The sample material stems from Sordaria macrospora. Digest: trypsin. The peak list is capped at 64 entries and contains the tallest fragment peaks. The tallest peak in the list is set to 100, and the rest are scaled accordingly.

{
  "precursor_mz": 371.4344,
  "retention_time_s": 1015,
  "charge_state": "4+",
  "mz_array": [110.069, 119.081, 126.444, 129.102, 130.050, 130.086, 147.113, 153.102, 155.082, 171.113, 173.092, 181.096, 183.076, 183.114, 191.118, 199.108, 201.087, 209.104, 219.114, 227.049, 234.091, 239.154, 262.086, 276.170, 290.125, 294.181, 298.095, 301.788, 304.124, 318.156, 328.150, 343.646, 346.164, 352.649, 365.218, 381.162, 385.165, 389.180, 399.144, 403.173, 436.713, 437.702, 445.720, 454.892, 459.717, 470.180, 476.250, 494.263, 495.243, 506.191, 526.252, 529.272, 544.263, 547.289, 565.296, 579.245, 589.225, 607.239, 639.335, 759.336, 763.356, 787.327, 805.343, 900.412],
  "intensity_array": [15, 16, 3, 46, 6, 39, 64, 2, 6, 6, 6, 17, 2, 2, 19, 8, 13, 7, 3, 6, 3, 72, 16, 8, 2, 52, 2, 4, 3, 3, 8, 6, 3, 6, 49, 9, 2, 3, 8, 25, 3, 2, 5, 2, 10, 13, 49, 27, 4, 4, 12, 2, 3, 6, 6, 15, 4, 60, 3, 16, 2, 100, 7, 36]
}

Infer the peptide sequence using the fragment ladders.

Taking the precursor at m/z 371.4344 with its charge of 4+, we get a neutral mass of 1481.708 Da.

Here is the y series, read from the C-terminus and starting from water plus a proton (19.018):
y1 147.113: +128.095 = K
y2 294.181: +147.068 = F
y3 365.218: +71.037 = A
y4 494.263: +129.045 = E
y5 565.296: +71.033 = A
From the last y ion to the intact peptide (MH+): 917.42 = residues not identified by this step

Stepping through the b ions from the N-terminus, beginning from a proton (1.007):
b2 262.086: +261.079 = possibly C(+57.02) + T, or M(+15.99) + N
b3 399.144: +137.058 = H
b4 470.180: +71.036 = A
b5 607.239: +137.059 = H
b7 805.343: +198.104 = possibly P + T

From b 805.343, y 565.296 and the neutral mass: 113.08 = L/I

From these steps alone: {261.079}HAH{198.104}LAEAFK. I and L are not distinguished.

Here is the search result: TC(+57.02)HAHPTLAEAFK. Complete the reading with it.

Gap 261.079 -> TC(+57.02) (261.078)
Gap 198.104 -> PT (198.100)
The whole peptide comes to 1481.709 Da, against 1481.708 measured.

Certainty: almost certain
Annotated peaks:
110.069,imm. H
129.102,y1-18
130.086,y1-17
147.113,y1
171.113,PT-28 internal
173.092,AE-28 internal
181.096,PT-18 internal
183.076,AE-18 internal
183.114,y3^2
191.118,AF-28 internal
199.108,PT internal
201.087,AE internal
209.104,HA internal
219.114,AF internal
234.091,a2
262.086,b2
276.170,y2-18
294.181,y2
298.095,C(+57.02)H internal
304.124,b5^2
343.646,b6-18^2
346.164,HAH internal
352.649,b6^2
365.218,y3
399.144,b3
403.173,b7^2
459.717,b8^2
470.180,b4
476.250,y4-18
494.263,y4
495.243,b9^2
506.191,C(+57.02)HAH internal
547.289,y5-18
565.296,y5
579.245,a5
589.225,b5-18
607.239,b5
787.327,b7-18
805.343,b7
900.412,b8-18